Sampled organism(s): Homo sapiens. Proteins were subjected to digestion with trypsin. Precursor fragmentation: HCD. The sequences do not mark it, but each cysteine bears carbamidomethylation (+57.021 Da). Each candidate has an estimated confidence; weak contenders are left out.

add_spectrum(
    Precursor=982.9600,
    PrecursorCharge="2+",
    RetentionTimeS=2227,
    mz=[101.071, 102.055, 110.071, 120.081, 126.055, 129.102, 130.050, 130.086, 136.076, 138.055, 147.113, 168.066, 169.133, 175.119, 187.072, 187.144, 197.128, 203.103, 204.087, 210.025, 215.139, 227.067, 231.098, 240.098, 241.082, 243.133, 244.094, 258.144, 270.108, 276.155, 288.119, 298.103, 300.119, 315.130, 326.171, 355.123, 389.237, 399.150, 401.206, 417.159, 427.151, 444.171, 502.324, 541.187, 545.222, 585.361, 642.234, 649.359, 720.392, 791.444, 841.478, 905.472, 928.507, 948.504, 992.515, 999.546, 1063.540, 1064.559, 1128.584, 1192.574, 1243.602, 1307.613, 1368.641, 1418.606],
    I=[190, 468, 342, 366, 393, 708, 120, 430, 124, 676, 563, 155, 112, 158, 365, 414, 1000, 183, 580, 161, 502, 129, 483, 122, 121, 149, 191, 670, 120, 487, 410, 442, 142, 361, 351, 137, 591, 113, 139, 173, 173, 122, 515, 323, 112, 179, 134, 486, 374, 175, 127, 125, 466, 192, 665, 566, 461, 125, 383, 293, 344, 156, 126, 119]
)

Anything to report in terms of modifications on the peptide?
Yes, it has oxidation on M14.

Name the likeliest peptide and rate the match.
LTEGEQDEASNAAM[Oxidation]LLEK - 0.99

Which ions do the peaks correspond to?
Q immonium 101.071 | E immonium 102.055 | y1-18 129.102 | y1-17 130.086 | y1 147.113 | internal-EG 187.072 | a2 187.144 | b2-18 197.128 | internal-TE-28 203.103 | b2 215.139 | internal-TE 231.098 | internal-LE 243.133 | internal-QD 244.094 | y2-18 258.144 | internal-TEG-18 270.108 | y2 276.155 | internal-TEG 288.119 | internal-GEQ 315.130 | b3-18 326.171 | y3 389.237 | b4 401.206 | internal-TEGE 417.159 | internal-EGEQ 444.171 | y4 502.324 | y5-64 585.361 | y5 649.359 | y6 720.392 | y7 791.444 | y8-64 841.478 | y8 905.472 | y9-64 928.507 | y9 992.515 | y10-64 999.546 | y10 1063.540 | y11-64 1128.584 | y11 1192.574 | y12 1307.613

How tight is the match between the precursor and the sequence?
Using the theoretical m/z of 982.9595, one obtains an error of +0.5 ppm.

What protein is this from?
Cilia- and flagella-associated protein 91 (CFAP91, Q7Z4T9), residues 742 to 759.